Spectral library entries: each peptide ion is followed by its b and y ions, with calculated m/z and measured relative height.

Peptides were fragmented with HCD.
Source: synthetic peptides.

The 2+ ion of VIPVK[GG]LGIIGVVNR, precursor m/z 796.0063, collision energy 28
(213.160,20) = b2
(289.162,10) = y2
(388.230,20) = y3
(544.320,50) = y5
(591.870,40) = y10^2
(641.404,10) = y11^2
(651.419,10) = b5
(657.404,40) = y6
(689.930,1000) = y12^2
(746.472,20) = y13^2
(764.503,10) = b6
(770.488,20) = y7
(827.510,140) = y8
(940.594,110) = y9
(1182.732,50) = y10
(1281.800,10) = y11
(1378.853,80) = y12

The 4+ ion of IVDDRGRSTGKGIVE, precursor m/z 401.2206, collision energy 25
(148.060,110) = y1
(213.160,20) = b2
(247.129,50) = y2
(387.223,20) = y11^3
(414.890,40) = b12^3
(425.565,210) = y12^3
(452.585,10) = b13^3
(463.908,310) = y13^3
(496.930,1000) = y14^3
(621.831,100) = b12^2

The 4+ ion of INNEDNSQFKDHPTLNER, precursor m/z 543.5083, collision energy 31
(175.119,250) = y1
(228.134,500) = b2
(304.162,40) = y2
(365.198,1000) = y6^2
(418.204,110) = y3
(433.728,190) = y7^2
(491.241,270) = y8^2
(529.262,190) = y13^3
(531.289,280) = y4
(555.289,120) = y9^2
(567.604,210) = y14^3
(610.619,200) = y15^3
(623.290,50) = b16^3
(628.823,360) = y10^2
(632.336,360) = y5
(648.633,520) = y16^3
(666.305,40) = b17^3
(686.647,530) = y17^3
(692.852,110) = y11^2
(729.389,940) = y6
(736.368,320) = y12^2
(793.390,380) = y13^2
(850.903,670) = y14^2
(866.448,210) = y7
(915.424,270) = y15^2
(972.446,90) = y16^2
(981.475,100) = y8
(1109.570,30) = y9